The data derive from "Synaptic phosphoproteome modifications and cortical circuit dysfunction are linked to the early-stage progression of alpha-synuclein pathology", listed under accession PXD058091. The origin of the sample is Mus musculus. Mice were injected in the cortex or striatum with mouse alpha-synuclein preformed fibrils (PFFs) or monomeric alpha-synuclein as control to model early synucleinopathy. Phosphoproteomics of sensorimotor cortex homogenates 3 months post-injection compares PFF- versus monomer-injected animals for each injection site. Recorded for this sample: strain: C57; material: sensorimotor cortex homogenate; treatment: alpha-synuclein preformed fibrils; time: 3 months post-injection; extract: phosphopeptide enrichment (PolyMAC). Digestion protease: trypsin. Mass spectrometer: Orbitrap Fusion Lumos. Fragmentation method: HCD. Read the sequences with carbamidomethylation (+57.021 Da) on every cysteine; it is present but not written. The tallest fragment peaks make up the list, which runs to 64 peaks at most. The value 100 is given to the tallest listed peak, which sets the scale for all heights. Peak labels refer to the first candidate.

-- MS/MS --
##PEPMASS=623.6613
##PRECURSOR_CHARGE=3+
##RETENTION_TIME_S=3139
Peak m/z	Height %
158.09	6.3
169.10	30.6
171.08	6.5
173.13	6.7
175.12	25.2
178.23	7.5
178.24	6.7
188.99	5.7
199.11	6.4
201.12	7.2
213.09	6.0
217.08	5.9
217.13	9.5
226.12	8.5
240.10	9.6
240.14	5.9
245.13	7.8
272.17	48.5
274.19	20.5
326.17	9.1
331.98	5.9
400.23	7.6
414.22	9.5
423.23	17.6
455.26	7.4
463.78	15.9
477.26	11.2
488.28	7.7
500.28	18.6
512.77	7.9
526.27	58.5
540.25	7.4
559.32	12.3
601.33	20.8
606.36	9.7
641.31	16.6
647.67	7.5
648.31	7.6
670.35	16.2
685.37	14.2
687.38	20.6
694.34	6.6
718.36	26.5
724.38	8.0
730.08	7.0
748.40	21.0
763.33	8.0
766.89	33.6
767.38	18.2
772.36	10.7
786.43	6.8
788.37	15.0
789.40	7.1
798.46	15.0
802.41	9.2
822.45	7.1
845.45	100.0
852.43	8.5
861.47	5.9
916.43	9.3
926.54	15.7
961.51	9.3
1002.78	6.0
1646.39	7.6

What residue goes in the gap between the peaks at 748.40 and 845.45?
gap=97.05; residue=proline (P); residue mass=97.05

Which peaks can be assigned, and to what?
175.12 = y1 +R, 274.19 = y2 +V, 500.28 = y4 +PE, 601.33 = y5 +T, 748.40 = y6 +F, 845.45 = y7 +P, 423.23 = y7++, 512.77 = b8++, 158.09 = y1-NH3, 414.22 = y7-H2O++, 213.09 = b3-H2O++, 685.37 = b6-H3PO4, 798.46 = b7-H3PO4, 926.54 = b8-H3PO4, 463.78 = b8-H3PO4++, 789.40 = b13-H2O++, 326.17 = int(PDL)

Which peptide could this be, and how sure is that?
KFS[Phospho]KPDLKPFTPEVR (near certain, 99%)

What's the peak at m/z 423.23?
The peak at m/z 423.23 is assigned to y7++, which represents the last 7 residues (PFTPEVR), charge 2+.